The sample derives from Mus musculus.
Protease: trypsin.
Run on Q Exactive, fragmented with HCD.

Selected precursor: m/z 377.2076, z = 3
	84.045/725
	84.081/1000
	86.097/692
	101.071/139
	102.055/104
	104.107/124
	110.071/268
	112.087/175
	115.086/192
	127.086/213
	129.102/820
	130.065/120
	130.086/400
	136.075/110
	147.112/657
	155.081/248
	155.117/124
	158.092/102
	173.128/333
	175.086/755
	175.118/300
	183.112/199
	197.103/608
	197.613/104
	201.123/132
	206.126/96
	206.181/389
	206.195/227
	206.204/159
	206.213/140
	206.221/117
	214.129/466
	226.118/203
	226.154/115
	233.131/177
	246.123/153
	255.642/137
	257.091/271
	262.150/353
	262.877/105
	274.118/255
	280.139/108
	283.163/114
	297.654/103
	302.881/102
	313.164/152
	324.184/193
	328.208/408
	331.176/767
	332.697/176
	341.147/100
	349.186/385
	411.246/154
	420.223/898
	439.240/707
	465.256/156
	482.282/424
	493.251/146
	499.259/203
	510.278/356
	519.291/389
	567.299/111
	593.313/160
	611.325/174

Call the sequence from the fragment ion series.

The precursor ion at m/z 377.2076 carries charge 3+, so its neutral mass is 1128.601 Da.

y ions read from the C-terminal end; the starting point is water plus a proton (19.018):
y1 147.112: +128.094 = K
y 349.186: +202.074 = a gap that could be A + M, or D + S
y 420.223: +71.037 = A
y 519.291: +99.068 = V
Between the last y ion and the whole peptide (MH+): 610.32 = a stretch of undetermined residues

b fragments, read from the N-terminus, starting with one proton (1.007):
b2 214.129: +213.122 = a gap that could be G + R, or N + V
b4 439.240: +225.111 = a gap that could be P + Q
b5 510.278: +71.038 = A
b6 611.325: +101.047 = T

Reading, N- to C-terminus: <213.122><225.111>ATVA<202.074>K (unresolved stretches are given as masses).

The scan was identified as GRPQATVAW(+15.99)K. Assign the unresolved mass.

213.122: GR, 213.123 by calculation
225.111: PQ, 225.111 by calculation
202.074: W(+15.99), 202.074 by calculation
Calculated mass 1128.604 Da; observed 1128.601 Da.

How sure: very likely, 90%
Assignments: y1 147.112; y2 349.186; y3 420.223; y4 519.291; b2 214.129; b4 439.240; b5 510.278; b5(2+) 255.642; b6 611.325; y1-H2O 129.102; y1-NH3 130.086; y2-H2O 331.176; b2-NH3 197.103; b5-NH3 493.251; b6-H2O 593.313; b6-NH3(2+) 297.654; a4 411.246; a5 482.282; imm(Q-NH3) 84.045; imm(K-NH3) 84.081; imm(Q) 101.071; imm(R-NH3) 112.087